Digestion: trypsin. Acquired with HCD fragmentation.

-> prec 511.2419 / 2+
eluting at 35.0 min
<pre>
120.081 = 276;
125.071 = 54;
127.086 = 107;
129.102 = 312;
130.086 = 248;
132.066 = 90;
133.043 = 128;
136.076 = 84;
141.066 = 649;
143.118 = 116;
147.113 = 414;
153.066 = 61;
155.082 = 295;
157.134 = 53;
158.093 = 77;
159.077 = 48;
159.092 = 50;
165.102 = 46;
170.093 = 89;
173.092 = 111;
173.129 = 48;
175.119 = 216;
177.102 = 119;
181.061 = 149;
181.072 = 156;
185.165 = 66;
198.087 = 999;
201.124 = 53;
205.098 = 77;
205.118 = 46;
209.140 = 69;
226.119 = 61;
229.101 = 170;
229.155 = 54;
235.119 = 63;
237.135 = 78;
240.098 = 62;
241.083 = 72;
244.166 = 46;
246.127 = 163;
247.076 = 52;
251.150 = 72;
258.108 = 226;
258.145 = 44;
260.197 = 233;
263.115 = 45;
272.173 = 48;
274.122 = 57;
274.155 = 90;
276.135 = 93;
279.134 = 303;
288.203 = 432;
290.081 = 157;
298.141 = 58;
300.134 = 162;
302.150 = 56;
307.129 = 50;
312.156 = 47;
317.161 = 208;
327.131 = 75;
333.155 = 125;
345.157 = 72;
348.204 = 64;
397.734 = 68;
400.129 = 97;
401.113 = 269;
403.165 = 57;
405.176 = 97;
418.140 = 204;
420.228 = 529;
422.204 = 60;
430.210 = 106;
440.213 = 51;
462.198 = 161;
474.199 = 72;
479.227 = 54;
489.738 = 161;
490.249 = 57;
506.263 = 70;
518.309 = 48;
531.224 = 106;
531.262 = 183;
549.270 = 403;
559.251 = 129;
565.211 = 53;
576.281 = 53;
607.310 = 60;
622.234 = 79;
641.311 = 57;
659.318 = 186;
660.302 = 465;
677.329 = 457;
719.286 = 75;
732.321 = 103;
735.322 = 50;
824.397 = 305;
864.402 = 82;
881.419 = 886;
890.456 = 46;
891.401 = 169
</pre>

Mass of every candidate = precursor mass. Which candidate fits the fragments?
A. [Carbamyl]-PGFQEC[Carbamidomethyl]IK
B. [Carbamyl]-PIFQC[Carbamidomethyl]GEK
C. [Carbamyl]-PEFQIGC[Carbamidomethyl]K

Best fit: A
Matched b and y ions: 10 for A, 3 for B and 3 for C.

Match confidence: high
Peak identities: imm(F) at 120.081 | y(1)-H2O at 129.102 | y(1)-NH3 at 130.086 | imm(C(cam)) at 133.043 | b(1) at 141.066 | y(1) at 147.113 | a(2) at 170.093 | GF-CO internal at 177.102 | b(2) at 198.087 | GF internal at 205.098 | QE-H2O internal at 240.098 | C[Carbamidomethyl]I-CO internal at 246.127 | QE internal at 258.108 | y(2) at 260.197 | C[Carbamidomethyl]I internal at 274.122 | FQ internal at 276.135 | EC[Carbamidomethyl] internal at 290.081 | a(3) at 317.161 | GFQ internal at 333.155 | b(3) at 345.157 | QEC[Carbamidomethyl]-H2O internal at 400.129 | EC[Carbamidomethyl]I internal at 403.165 | FQE internal at 405.176 | QEC[Carbamidomethyl] internal at 418.140 | y(3) at 420.228 | GFQE internal at 462.198 | QEC[Carbamidomethyl]I internal at 531.224 | y(4)-H2O at 531.262 | y(4) at 549.270 | FQEC[Carbamidomethyl] internal at 565.211 | y(5)-H2O at 659.318 | y(5)-NH3 at 660.302 | y(5) at 677.329 | y(6) at 824.397 | y(7) at 881.419